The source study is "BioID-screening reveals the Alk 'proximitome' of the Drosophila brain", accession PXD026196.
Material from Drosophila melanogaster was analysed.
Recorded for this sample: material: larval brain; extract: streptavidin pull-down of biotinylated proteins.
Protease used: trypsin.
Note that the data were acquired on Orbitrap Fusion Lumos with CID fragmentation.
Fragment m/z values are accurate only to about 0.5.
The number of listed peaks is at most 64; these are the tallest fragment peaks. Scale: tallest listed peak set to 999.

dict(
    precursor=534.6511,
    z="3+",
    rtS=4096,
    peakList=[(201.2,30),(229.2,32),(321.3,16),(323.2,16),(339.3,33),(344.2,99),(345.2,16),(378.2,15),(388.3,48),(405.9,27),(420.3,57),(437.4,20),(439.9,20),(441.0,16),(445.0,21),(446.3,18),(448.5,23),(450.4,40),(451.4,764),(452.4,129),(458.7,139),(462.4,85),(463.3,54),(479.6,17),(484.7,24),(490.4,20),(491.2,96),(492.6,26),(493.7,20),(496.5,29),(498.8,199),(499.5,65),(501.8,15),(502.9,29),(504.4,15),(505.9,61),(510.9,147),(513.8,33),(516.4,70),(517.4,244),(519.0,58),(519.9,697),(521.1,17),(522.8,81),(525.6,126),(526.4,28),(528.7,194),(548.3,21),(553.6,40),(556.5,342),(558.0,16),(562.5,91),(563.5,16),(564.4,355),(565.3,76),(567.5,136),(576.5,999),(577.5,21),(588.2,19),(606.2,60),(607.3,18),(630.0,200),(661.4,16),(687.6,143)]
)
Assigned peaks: 451.4 -> y1 +K(tmtpro), 564.4 -> y2 +L, 498.8 -> y3++ +K(tmtpro), 556.5 -> y4++ +D, 630.0 -> y5++ +F, 687.6 -> y6++ +D, 458.7 -> y6+++, 229.2 -> b2 +DL, 344.2 -> b3 +D, 491.2 -> b4 +F, 606.2 -> b5 +D, 519.9 -> b6++ +K(tmtpro), 576.5 -> b7++ +L, 510.9 -> b6-H2O++, 567.5 -> b7-H2O++, 201.2 -> a2, 528.7 -> p-H2O+++, 452.4 -> y1 isotope, 565.3 -> y2 isotope, 607.3 -> b5 isotope
Best hit: DLDFDK(tmtpro)LK(tmtpro)
Probability: 0.99
Monoisotopic mass: 1600.9322 Da | Matched intensity: 74% | Neutral mass: 1600.931 Da | Residues whose order the peaks leave open: D1-L2